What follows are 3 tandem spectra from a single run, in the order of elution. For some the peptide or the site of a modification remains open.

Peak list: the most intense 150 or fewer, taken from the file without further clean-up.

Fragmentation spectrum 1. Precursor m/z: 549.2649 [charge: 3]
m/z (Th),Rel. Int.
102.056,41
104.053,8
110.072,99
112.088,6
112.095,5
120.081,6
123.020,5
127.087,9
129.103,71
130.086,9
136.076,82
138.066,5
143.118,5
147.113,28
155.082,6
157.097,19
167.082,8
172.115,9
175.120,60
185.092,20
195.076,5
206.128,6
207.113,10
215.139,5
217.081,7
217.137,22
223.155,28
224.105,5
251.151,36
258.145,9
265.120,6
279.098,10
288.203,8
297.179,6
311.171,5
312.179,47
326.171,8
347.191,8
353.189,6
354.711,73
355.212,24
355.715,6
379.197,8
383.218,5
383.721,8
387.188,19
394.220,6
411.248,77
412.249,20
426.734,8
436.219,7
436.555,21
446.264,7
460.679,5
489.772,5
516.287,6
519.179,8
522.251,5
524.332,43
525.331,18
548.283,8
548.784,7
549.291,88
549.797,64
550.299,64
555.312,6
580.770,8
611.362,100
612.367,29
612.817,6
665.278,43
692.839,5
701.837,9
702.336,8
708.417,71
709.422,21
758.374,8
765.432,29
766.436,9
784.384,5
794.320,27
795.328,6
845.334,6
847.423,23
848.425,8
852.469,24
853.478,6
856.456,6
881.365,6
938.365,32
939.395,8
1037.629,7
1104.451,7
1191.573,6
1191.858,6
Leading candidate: KQ[Deamidated]EYDESGPSIVHR
Match confidence: secure
Calculated mass: 1644.7744 Da
Bonds covered: 11 of 13
Peak labels:
mz,ion
175.120,y1
312.179,y2
411.248,y3
206.128,y3 2+
524.332,y4
611.362,y5
708.417,y6
354.711,y6 2+
765.432,y7
383.218,y7 2+
852.469,y8
426.734,y8 2+
258.145,b2
387.188,b3
665.278,b5
794.320,b6
881.365,b7
938.365,b8
394.220,y3-NH3
297.179,y5-H2O 2+
185.092,b3-H2O 2+
460.679,b8-H2O 2+
1104.451,b10-H2O
127.087,internal GP-CO
155.082,internal GP
217.081,internal ES
279.098,internal YD
102.056,imm E
110.072,imm H
112.088,imm R-NH3
136.076,imm Y
355.212,y6 2+ iso1
355.715,y6 2+ iso2
412.249,y3 iso1
525.331,y4 iso1
612.367,y5 iso1
709.422,y6 iso1
766.436,y7 iso1
795.328,b6 iso1
853.478,y8 iso1

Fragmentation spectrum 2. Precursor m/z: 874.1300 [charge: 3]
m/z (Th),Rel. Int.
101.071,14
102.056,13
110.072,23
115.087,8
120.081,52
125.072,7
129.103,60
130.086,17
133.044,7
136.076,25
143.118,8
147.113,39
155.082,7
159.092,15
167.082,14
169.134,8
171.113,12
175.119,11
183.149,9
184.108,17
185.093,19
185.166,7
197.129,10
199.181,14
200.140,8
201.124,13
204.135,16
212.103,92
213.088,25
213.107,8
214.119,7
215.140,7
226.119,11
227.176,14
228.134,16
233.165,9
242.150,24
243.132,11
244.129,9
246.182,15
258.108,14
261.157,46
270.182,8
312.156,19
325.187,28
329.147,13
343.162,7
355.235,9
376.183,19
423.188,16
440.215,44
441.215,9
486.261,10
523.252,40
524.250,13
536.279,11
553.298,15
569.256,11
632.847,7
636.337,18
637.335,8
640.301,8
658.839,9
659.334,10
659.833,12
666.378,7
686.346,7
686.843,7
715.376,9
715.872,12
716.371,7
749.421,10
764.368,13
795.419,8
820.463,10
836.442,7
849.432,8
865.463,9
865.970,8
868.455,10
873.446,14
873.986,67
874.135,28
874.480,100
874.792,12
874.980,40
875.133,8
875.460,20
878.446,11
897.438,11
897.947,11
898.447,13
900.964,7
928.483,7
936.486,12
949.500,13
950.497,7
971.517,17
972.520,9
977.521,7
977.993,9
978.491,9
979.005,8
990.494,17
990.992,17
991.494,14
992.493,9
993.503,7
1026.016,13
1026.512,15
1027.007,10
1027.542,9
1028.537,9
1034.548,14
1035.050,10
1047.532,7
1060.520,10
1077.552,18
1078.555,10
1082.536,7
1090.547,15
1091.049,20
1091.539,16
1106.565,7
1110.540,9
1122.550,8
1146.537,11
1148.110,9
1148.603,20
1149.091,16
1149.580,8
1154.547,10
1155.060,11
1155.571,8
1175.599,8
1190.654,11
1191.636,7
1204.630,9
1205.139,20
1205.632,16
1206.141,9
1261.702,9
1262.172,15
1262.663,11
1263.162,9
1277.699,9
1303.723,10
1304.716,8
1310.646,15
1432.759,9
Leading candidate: PNLDLLEQQHQ[Deamidated]LIQEALIFDNK
Match confidence: uncertain
Other candidates: PNLDLLEQQ[Deamidated]HQLIQEALIFDNK (outside chance); PNLDLLEQ[Deamidated]QHQLIQEALIFDNK (outside chance)
Localization is not certain.
Peak labels (first sequence):
mz,ion
147.113,y1
261.157,y2
376.183,y3
523.252,y4
636.337,y5
749.421,y6
820.463,y7
949.500,y8
1077.552,y9
1190.654,y10
1303.723,y11
1432.759,y12
849.432,y14 2+
977.993,y16 2+
1034.548,y17 2+
1148.603,y19 2+
1205.139,y20 2+
1262.172,y21 2+
212.103,b2
325.187,b3
440.215,b4
553.298,b5
666.378,b6
795.419,b7
659.334,b11 2+
715.872,b12 2+
836.442,b14 2+
900.964,b15 2+
936.486,b16 2+
129.103,y1-H2O
130.086,y1-NH3
244.129,y2-NH3
1060.520,y9-NH3
1026.016,y17-NH3 2+
423.188,b4-NH3
536.279,b5-NH3
184.108,a2
868.455,parent-NH3 3+
199.181,internal LL-CO
200.140,internal NL-CO
227.176,internal LL
228.134,internal NL
242.150,internal IQ
258.108,internal EQ
329.147,internal QEA
343.162,internal NLD
355.235,internal LIQ
101.071,imm Q
102.056,imm E
110.072,imm H
120.081,imm F
213.107,b2 iso1
441.215,b4 iso1
637.335,y5 iso1
659.833,b11 2+ iso1
716.371,b12 2+ iso1
950.497,y8 iso1
978.491,y16 2+ iso1
1026.512,y17-NH3 2+ iso1
1027.007,y17-NH3 2+ iso2
1035.050,y17 2+ iso1
1078.555,y9 iso1
1205.632,y20 2+ iso1
1206.141,y20 2+ iso2
1262.663,y21 2+ iso1
1263.162,y21 2+ iso2
1304.716,y11 iso1

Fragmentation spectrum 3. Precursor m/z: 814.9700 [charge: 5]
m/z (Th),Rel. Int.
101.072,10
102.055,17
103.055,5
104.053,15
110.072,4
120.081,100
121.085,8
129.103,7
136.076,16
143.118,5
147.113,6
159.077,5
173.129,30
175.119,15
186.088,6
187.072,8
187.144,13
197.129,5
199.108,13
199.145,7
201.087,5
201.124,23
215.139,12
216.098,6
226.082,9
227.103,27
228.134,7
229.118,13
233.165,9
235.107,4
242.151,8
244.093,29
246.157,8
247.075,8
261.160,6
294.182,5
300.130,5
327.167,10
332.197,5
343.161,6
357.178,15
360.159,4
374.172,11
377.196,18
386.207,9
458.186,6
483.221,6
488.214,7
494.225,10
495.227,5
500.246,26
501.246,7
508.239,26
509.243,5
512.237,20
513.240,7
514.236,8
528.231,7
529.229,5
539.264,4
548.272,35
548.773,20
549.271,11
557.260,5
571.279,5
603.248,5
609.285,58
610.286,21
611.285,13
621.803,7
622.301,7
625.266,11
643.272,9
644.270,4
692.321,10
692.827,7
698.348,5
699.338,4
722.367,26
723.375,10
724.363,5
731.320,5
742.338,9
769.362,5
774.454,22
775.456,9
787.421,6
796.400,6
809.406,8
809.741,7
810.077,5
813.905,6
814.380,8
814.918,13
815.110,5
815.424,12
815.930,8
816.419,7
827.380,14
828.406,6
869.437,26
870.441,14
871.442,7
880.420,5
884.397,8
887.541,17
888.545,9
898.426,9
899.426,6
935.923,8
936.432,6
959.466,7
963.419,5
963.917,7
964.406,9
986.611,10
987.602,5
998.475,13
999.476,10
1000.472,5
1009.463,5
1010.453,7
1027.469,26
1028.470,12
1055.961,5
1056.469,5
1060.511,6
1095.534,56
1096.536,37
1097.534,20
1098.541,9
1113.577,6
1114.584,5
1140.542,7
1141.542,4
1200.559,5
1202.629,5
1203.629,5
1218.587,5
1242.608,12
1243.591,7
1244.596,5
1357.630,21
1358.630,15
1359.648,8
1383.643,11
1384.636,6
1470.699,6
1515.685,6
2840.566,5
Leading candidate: SLGQNPTEAELQDMINEVDADGN[Deamidated]GTIDFPEFLTMMAR
Match confidence: probable
Other candidates: SLGQNPTEAELQDMIN[Deamidated]EVDADGNGTIDFPEFLTMMAR (outside chance)
Localization is not certain.
Calculated mass: 4069.8231 Da
Bonds covered: 21 of 36
Peak labels (first sequence):
mz,ion
175.119,y1
246.157,y2
377.196,y3
508.239,y4
609.285,y5
722.367,y6
869.437,y7
998.475,y8
1095.534,y9
548.272,y9 2+
1242.608,y10
621.803,y10 2+
1357.630,y11
1470.699,y12
201.124,b2
386.207,b4
500.246,b5
698.348,b7
827.380,b8
898.426,b9
1027.469,b10
1140.542,b11
1383.643,b13
539.264,y9-H2O 2+
483.221,b5-NH3
880.420,b9-H2O
1009.463,b10-H2O
1010.453,b10-NH3
173.129,a2
999.476,a10
159.077,internal GT
186.088,internal GQ
187.072,internal DA
187.144,internal TI-CO
197.129,internal TI-H2O
199.108,internal PT
201.087,internal EA
215.139,internal TI
216.098,internal QD-CO
227.103,internal PE
228.134,internal IN
229.118,internal EV
233.165,internal FL-CO
242.151,internal LQ
244.093,internal QD
247.075,internal DM
261.160,internal FL
300.130,internal GQN
343.161,internal NEV
357.178,internal LQD
360.159,internal DMI
374.172,internal FPE
458.186,internal NEVD
488.214,internal LQDM
528.231,internal PTEAE
101.072,imm Q
102.055,imm E
104.053,imm M
120.081,imm F
121.085,imm F iso1
501.246,b5 iso1
509.243,y4 iso1
529.229,internal PTEAE iso1
548.773,y9 2+ iso1
549.271,y9 2+ iso2
610.286,y5 iso1
611.285,y5 iso2
622.301,y10 2+ iso1
723.375,y6 iso1
870.441,y7 iso1
871.442,y7 iso2
899.426,b9 iso1
1000.472,a10 iso1
1028.470,b10 iso1
1096.536,y9 iso1
1097.534,y9 iso2
1098.541,y9 iso3
1141.542,b11 iso1
1358.630,y11 iso1
1384.636,b13 iso1

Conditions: In terms of species, the sample is from Homo sapiens. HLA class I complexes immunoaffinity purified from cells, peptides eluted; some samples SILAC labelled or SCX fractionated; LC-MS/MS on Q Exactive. Fragmentation type: HCD.